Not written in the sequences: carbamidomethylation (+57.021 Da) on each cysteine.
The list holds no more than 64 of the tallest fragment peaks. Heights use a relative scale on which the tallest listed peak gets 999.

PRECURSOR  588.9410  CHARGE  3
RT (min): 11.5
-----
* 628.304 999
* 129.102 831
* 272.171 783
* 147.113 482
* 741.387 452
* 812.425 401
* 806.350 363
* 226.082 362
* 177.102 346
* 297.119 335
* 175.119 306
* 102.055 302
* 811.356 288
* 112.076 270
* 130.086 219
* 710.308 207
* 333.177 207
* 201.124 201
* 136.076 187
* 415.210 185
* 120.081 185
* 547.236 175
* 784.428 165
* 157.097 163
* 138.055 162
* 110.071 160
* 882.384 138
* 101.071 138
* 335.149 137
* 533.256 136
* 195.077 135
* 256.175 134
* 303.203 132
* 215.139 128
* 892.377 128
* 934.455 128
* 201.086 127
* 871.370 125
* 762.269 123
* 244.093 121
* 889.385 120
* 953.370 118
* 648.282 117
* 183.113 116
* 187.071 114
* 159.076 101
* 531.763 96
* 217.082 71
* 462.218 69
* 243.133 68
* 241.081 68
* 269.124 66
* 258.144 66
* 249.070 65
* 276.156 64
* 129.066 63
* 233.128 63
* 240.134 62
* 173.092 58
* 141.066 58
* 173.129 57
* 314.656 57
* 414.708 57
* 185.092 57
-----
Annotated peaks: b5+ = 628.304; y1-H2O+ = 129.102; y1+ = 147.113; b6+ = 741.387; b7+ = 812.425; y8+ = 806.350; E immonium = 102.055; y1-NH3+ = 130.086; y3+ = 333.177; a7+ = 784.428; Q immonium = 101.071; y5+ = 533.256; b2+ = 256.175; y9-CH4SO+ = 889.385; y6+ = 648.282; y4+ = 462.218; y2-H2O+ = 258.144; y2+ = 276.156; b5++ = 314.656
Candidate sequences:
- RVEQDLAM[+15.9949]GTDAEGEK - very high
Mods: oxidation on M8 | Calculated monoisotopic mass: 1763.7996 Da | Precursor mass error: +0.9 ppm | Intensity explained: 43% | Source protein: Syntaxin-binding protein 1 (STXBP1, P61764) | Protein positions: 367-382 | Taxon: Homo sapiens

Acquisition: The specimen is from Homo sapiens. The sample: run type: fraction series; material: post-mortem brain tissue; clinical group: dementia; fraction: ERLIC fraction 13. Fragmentation type: HCD.